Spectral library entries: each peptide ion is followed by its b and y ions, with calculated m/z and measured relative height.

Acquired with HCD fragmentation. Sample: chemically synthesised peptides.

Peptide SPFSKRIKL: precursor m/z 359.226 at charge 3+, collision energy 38
132.102   17 = y1
185.092   9 = b2
260.197   12 = y2
329.242   4 = y5²⁺
332.160   3 = b3
372.758   23 = y6²⁺
446.292   26 = y7²⁺
494.819   2 = y8²⁺
529.382   19 = y4
657.477   34 = y5
744.509   100 = y6
891.577   33 = y7

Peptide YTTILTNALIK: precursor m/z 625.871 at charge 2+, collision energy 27
147.113   7 = y1
260.197   5 = y2
265.118   28 = b2
366.166   8 = b3
373.281   3 = y3
386.750   2 = y7²⁺
443.292   2 = y8²⁺
444.318   2 = y4
479.250   6 = b4
493.816   4 = y9²⁺
558.361   9 = y5
592.334   1 = b5
659.409   51 = y6
772.493   100 = y7
885.577   34 = y8
986.624   76 = y9
1087.672   12 = y10

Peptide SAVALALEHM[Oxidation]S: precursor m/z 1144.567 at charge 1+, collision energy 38
159.076   19 = b2
253.085   21 = y2
258.145   100 = b3
329.182   94 = b4
390.144   39 = y3
442.266   52 = b5
513.303   56 = b6
519.187   4 = y4
626.387   11 = b7
703.308   3 = y6
755.430   4 = b8
892.489   5 = b9

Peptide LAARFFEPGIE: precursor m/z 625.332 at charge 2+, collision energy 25
148.060   32 = y1
185.128   5 = b2
261.145   13 = y2
412.267   2 = b4
415.219   87 = y4
418.227   3 = b7²⁺
466.753   4 = b8²⁺
495.264   31 = b9²⁺
544.261   4 = y5
551.806   34 = b10²⁺
559.335   2 = b5
706.404   13 = b6
835.446   100 = b7
989.520   66 = b9
1065.536   4 = y9
1102.604   23 = b10
1136.573   2 = y10

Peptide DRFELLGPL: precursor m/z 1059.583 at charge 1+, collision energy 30
229.155   13 = y2
272.135   13 = b2
286.176   11 = y3
399.260   4 = y4
419.204   4 = b3
548.246   25 = b4
661.330   13 = b5
774.414   12 = b6
831.436   18 = b7
944.556   100 = y8

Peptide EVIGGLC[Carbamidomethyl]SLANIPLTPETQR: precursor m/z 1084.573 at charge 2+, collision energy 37
175.119   11 = y1
229.118   12 = b2
303.178   4 = y2
342.202   2 = b3
404.225   14 = y3
456.245   7 = b5
533.268   1 = y4
569.329   4 = b6
630.321   47 = y5
729.360   1 = b7
731.368   10 = y6
816.392   2 = b8
844.452   3 = y7
941.505   100 = y8
1000.513   1 = b10
1054.589   10 = y9
1168.632   14 = y10
1239.669   18 = y11
1352.753   5 = y12
1439.785   7 = y13
1599.816   7 = y14
1826.943   2 = y17